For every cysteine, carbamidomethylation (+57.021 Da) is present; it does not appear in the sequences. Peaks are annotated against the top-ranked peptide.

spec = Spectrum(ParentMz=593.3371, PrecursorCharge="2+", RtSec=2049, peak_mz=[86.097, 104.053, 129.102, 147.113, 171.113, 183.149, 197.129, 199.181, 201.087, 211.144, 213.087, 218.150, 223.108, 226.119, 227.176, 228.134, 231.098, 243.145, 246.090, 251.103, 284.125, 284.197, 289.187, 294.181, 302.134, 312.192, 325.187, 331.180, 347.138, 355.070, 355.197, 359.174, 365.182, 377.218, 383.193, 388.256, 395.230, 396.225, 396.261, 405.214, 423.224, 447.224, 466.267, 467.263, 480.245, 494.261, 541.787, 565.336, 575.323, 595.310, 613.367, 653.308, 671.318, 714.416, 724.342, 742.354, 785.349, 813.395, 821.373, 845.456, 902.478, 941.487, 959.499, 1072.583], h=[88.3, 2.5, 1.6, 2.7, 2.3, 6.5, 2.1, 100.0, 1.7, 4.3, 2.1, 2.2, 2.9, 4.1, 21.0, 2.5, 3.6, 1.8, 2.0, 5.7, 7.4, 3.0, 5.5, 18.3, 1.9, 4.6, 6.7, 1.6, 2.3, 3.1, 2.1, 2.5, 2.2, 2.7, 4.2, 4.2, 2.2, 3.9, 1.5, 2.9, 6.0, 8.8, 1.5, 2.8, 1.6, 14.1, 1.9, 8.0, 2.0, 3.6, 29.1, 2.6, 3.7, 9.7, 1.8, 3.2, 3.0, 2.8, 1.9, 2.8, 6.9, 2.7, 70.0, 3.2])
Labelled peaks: 86.097 -> imm(L/I) | 104.053 -> imm(M) | 129.102 -> y1-H2O | 147.113 -> y1 | 171.113 -> int(IG) | 199.181 -> a2 | 218.150 -> y2 | 226.119 -> int(PQ) | 227.176 -> b2 | 228.134 -> int(QV) | 246.090 -> int(GGM) | 284.197 -> b3 | 289.187 -> y3 | 325.187 -> int(PQV) | 347.138 -> int(GGMT) | 359.174 -> int(IGGM) | 388.256 -> y4 | 396.225 -> int(PQVA) | 467.263 -> int(PQVAA) | 613.367 -> y6 | 714.416 -> y7 | 845.456 -> y8 | 902.478 -> y9 | 941.487 -> y10-H2O | 959.499 -> y10 | 1072.583 -> y11
Proposed peptide: LIGGMTPQVAAK, probability 99%
Modified residues: none | Chemical formula: C52H92N14O15S | Calculated mass: 1184.6587 Da | Error: +0.8 ppm | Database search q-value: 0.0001 | Protein: Twitching motility protein (pilT, P74463) | Location: 356-367 | Taxon: Synechocystis sp. | Neutral mass: 1184.660 Da | Residues the ladder does not order: P7-Q8

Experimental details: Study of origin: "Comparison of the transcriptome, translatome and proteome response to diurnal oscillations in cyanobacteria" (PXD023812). This sample is of Synechocystis sp. PCC 6803 substr. GT-I origin. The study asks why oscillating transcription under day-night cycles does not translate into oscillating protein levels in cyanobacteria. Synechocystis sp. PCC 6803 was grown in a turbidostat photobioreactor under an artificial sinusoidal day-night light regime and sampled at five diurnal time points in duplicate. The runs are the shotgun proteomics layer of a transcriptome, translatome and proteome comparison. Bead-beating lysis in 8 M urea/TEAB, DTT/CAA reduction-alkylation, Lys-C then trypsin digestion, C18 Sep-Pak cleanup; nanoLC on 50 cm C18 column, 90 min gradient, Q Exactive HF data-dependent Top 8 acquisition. Conditions of this sample: strain: PCC 6803 substrain GT-I; material: cells; medium: BG-11; setting: turbidostat photobioreactor, artificial day-night light regime, 7% CO2. The enzyme used for digestion was trypsin. Fragmentation was carried out by HCD, with Q Exactive HF as the instrument.